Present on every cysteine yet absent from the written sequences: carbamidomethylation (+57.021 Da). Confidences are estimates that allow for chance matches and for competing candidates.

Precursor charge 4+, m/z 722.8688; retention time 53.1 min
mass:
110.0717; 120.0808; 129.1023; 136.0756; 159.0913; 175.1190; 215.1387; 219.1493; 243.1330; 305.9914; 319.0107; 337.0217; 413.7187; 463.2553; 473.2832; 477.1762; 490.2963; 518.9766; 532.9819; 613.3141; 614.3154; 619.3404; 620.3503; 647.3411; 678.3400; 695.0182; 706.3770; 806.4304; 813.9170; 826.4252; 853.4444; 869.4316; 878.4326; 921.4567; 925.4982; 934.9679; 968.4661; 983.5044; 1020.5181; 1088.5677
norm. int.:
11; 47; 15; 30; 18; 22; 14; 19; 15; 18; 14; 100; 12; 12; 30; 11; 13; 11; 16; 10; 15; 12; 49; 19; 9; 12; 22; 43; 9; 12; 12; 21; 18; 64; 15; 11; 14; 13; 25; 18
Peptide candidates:
1) GHTRNLFVYHESGKEIVDWFNALR [99%]
Molecular formula: C132H194N38O36
Intensity explained: 61%
Bonds covered: 12 of 23
Measured neutral mass: 2887.446 Da
Annotation: 175.12 y1+, 473.28 y4+, 620.35 y5+, 806.43 y6+, 921.46 y7+, 1020.52 y8+, 826.43 b7+, 413.72 b7++, 925.50 b8+, 463.26 b8++, 1088.57 b9+, 613.31 b10++, 813.92 b14++, 878.43 b15++, 934.97 b16++, 695.02 b18+++, 869.43 b15-H2O++, 215.14 int(EI-CO), 243.13 int(EI), 110.07 imm. H, 120.08 imm. F, 136.08 imm. Y, 159.09 imm. W

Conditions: Organism of origin: Homo sapiens. Acquired with HCD fragmentation.